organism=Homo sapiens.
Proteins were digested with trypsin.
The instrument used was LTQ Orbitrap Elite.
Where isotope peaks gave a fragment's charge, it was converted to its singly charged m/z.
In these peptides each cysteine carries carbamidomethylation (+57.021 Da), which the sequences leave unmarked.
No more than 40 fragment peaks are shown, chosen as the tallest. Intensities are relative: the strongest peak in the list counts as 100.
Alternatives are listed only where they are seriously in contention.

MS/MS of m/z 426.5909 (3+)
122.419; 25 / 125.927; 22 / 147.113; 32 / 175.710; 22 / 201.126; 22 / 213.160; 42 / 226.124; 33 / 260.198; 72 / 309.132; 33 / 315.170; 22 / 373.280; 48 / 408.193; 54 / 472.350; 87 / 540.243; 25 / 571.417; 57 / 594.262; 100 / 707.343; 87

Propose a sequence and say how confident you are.
GHNVADLVVILK
Conf.: 99%

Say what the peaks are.
m/z 594.262: b6
m/z 472.350: y4
m/z 707.343: b7
m/z 260.198: y2
m/z 571.417: y5
m/z 408.193: b4
m/z 373.280: y3
m/z 213.160: int LV
m/z 309.132: b3
m/z 147.113: y1